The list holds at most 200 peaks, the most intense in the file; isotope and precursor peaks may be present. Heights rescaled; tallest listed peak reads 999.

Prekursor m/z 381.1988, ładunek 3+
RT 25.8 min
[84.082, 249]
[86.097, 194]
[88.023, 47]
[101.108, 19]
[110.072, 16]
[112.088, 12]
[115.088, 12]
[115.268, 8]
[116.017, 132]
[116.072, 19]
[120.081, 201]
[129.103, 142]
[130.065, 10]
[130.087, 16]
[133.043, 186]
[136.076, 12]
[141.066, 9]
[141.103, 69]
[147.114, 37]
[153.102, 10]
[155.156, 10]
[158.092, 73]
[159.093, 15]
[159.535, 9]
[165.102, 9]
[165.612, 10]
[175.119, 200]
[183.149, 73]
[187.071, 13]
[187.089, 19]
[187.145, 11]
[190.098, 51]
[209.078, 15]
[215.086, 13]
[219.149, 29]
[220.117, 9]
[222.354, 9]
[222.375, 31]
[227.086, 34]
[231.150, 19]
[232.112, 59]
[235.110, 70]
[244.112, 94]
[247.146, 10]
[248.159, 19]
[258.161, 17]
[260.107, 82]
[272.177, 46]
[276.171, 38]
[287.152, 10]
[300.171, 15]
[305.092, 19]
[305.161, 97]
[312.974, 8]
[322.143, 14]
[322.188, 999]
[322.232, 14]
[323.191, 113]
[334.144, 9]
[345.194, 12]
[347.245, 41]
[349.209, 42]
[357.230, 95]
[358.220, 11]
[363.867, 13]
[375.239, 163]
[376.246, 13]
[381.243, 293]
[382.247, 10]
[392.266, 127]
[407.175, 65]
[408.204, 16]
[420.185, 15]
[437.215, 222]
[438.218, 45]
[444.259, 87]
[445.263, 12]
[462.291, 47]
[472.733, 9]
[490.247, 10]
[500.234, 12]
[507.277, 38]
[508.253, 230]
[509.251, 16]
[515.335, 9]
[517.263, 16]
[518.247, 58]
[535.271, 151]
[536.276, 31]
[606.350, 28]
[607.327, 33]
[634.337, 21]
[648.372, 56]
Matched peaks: 84.082 immonium K-NH3 | 101.108 a1 | 112.088 immonium R-NH3 | 120.081 immonium F | 133.043 immonium C(cam) | 158.092 y1-NH3 | 175.119 y1 | 187.071 int(AD) | 219.149 int(FV-CO) | 232.112 int(VC(+57.02)-CO) | 247.146 int(FV) | 258.161 b2-H2O | 260.107 int(VC(+57.02)) | 276.171 b2 | 305.161 y2-NH3 | 322.188 y2 | 323.191 y2 isotope | 347.245 a3 | 357.230 b3-H2O | 375.239 b3 | 376.246 b3 isotope | 407.175 int(FVC(+57.02)) | 420.185 y3-NH3 | 437.215 y3 | 438.218 y3 isotope | 490.247 y4-H2O | 507.277 a4 | 508.253 y4 | 517.263 b4-H2O | 518.247 b4-NH3 | 535.271 b4 | 536.276 b4 isotope | 607.327 y5 | 634.337 b5
Rank 1: KFVC(+57.02)VADFR
Probability: 0.99
PTMs: carbamidomethylation on C4; Chemical formula: C52H80N14O13S; Monoisotopic mass: 1140.5750 Da; Intensity explained: 62%; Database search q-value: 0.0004; From protein: Ribose-5-phosphate isomerase (SMACR_12866, A0A8S8ZPQ9); Position in protein: 236-244; Species: Sordaria macrospora; Measured neutral mass: 1140.575 Da

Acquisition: The sample was sourced from Sordaria macrospora. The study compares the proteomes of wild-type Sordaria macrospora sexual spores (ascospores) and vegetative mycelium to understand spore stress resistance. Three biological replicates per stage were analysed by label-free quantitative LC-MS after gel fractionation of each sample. Conditions of this sample: genotype: wild type; medium: SWG medium. Digested with trypsin. Instrument: Q Exactive HF (fragmentation by HCD).